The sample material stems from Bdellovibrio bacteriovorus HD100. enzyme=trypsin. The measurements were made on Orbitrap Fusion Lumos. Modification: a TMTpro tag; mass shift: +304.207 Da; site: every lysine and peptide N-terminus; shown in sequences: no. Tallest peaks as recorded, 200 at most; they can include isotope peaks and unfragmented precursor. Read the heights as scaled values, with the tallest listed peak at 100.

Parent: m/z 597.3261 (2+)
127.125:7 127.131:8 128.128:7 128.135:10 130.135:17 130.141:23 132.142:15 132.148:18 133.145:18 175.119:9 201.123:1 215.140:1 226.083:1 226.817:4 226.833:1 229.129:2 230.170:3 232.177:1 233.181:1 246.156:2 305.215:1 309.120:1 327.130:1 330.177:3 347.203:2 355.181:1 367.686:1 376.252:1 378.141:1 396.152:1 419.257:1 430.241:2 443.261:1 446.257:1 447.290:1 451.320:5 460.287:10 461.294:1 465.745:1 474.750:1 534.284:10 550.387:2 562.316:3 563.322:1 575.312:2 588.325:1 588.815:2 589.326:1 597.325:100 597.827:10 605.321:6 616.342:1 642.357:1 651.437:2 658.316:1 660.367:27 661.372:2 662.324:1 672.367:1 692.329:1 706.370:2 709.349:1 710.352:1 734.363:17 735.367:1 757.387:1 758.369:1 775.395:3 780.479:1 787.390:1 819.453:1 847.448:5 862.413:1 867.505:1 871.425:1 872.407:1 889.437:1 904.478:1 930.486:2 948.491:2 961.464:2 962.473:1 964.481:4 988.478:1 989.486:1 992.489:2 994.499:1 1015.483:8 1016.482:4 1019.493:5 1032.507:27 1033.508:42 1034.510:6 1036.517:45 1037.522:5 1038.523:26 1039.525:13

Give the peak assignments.
127.125 reporter
127.131 reporter
128.128 reporter
128.135 reporter
130.135 reporter
130.141 reporter
132.142 reporter
132.148 reporter
133.145 reporter
175.119 y1
229.129 y2-NH3
246.156 y2
305.215 intact tag
330.177 y3-NH3
347.203 y3
419.257 b1
443.261 y4-NH3
460.287 y4
461.294 y4 M+1
534.284 b2
588.325 precursor-H2O++
588.815 precursor-NH3++
597.325 precursor++
597.827 precursor++ M+1
605.321 b3
642.357 y6-H2O
660.367 y6
661.372 y6 M+1
706.370 a4
734.363 b4
735.367 b4 M+1
757.387 y7-H2O
758.369 y7-NH3
775.395 y7
819.453 a5
847.448 b5
930.486 b6-H2O
948.491 b6

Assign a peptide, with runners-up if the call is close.
NDAELTAR (near certain)

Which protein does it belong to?
ATP synthase subunit b (atpF, Q6MGM3), residues 131 to 138.

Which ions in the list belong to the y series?
y1, y2, y3, y4, y6 and y7.